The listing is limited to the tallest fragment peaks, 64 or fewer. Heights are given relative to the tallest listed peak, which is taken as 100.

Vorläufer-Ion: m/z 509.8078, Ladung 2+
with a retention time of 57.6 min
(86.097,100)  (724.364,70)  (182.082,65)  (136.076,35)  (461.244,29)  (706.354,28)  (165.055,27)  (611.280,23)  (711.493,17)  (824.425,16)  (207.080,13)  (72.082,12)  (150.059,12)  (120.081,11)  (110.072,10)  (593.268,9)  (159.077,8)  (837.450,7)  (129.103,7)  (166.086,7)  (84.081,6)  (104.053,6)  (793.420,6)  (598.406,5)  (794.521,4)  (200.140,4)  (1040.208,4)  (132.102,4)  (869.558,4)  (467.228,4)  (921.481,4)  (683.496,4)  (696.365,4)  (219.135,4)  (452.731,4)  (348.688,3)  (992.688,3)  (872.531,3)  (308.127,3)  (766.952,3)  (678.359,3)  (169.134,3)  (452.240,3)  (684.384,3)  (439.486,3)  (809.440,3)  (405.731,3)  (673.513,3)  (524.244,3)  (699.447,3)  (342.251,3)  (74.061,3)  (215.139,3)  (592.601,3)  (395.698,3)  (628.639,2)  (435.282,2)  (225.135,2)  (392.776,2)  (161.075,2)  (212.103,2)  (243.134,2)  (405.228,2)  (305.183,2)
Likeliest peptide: KRTVLLTGM
ID confidence: high
Elemental formula: C44H83N13O12S | Calculated mass: 1017.6005 Da | Precursor error: +0.6 ppm | Intensity explained: 30%
Explained peaks: [(150.059, "y1"), (207.080, "y2"), (308.127, "y3"), (598.406, "b5"), (711.493, "b6"), (869.558, "b8"), (435.282, "b8²⁺"), (794.521, "b7-H2O"), (683.496, "a6"), (72.082, "imm(V)"), (74.061, "imm(T)"), (84.081, "imm(K-NH3)"), (86.097, "imm(L/I)"), (104.053, "imm(M)")]

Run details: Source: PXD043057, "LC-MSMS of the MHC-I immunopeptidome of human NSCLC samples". Sample from Homo sapiens. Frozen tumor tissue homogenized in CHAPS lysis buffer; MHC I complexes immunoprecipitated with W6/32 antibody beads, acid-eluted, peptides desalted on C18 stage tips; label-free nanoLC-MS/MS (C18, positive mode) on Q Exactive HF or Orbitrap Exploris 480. Experimental condition: material: lung tumor tissue; clinical group: non-small cell lung carcinoma; extract: MHC class I immunoprecipitation (W6/32), eluted peptides. There was no protease digestion in this experiment.